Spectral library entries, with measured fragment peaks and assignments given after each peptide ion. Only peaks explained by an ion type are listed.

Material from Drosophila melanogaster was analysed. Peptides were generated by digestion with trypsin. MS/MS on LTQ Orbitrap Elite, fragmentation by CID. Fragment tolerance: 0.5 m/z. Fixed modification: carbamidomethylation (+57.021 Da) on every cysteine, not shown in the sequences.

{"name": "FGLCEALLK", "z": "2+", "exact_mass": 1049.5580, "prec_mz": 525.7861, "ms2": [[177.14, 8, "a2+"], [205.12, 21, "b2+"], [260.36, 16, "y2+"], [373.41, 10, "y3+"], [423.87, 20, "y7++"], [460.41, 7, "b4-H2O+"], [478.24, 6, "b4+"], [555.46, 11, "y5-H2O+"], [573.44, 36, "y5+"], [574.40, 9, "y5+ isotope"], [733.53, 100, "y6+"], [734.60, 31, "y6+ isotope"], [791.55, 9, "b7+"], [846.61, 36, "y7+"], [847.64, 16, "y7+ isotope"], [903.65, 60, "y8+"]]}
Probability: 99%

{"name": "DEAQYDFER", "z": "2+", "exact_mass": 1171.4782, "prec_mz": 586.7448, "ms2": [[175.23, 9, "y1+"], [217.19, 26, "a2+"], [245.17, 43, "b2+"], [304.43, 10, "y2+"], [316.27, 19, "b3+"], [426.37, 8, "b4-H2O+"], [433.34, 4, "y3-H2O+"], [444.34, 10, "b4+"], [451.32, 27, "y3+"], [548.45, 4, "y4-H2O+"], [549.36, 5, "y4-NH3+"], [607.35, 6, "b5+"], [729.45, 100, "y5+"], [730.51, 12, "y5+ isotope"], [840.57, 4, "y6-NH3+"], [857.53, 33, "y6+"], [858.59, 7, "y6+ isotope"], [928.53, 40, "y7+"], [929.63, 5, "y7+ isotope"]]}
Probability: 99%

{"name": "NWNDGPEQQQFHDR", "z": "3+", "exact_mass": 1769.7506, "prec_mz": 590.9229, "ms2": [[175.11, 2, "y1+"], [621.47, 41, "y10++"], [679.07, 35, "y11++"], [727.26, 14, "y12-NH3++ or y12-H2O++"], [736.12, 100, "y12++"], [829.06, 4, "y13++"], [830.50, 2, "y6+"]]}
Probability: 99%

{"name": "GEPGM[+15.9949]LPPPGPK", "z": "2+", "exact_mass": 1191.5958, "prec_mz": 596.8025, "ms2": [[398.41, 3, "y4+"], [495.18, 4, "y5+"], [496.33, 1, "y5+ isotope"], [503.83, 100, "y10++"], [705.49, 5, "y7+"]]}
Probability: 99%

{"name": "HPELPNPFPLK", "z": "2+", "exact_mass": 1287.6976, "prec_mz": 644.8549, "ms2": [[235.22, 16, "b2+"], [339.37, 7, "y3-H2O+"], [340.40, 11, "y3-NH3+"], [346.33, 44, "b3-H2O+"], [357.45, 71, "y3+"], [459.33, 15, "b4-H2O+"], [477.32, 11, "b4+"], [576.39, 80, "y10++"], [601.52, 22, "y5+"], [670.49, 39, "b6-H2O+"], [688.49, 9, "b6+"], [812.60, 78, "y7+"], [813.74, 25, "y7+ isotope"], [914.56, 100, "b8-H2O+"], [925.79, 72, "y8+"], [926.76, 23, "y8+ isotope"], [932.59, 27, "b8+"], [933.59, 9, "b8+ isotope"], [1054.81, 36, "y9+"], [1055.75, 16, "y9+ isotope"], [1124.69, 7, "b10-H2O+"], [1125.76, 8, "b10-NH3+"], [1151.83, 27, "y10+"], [1152.84, 7, "y10+ isotope"]]}
Probability: 99%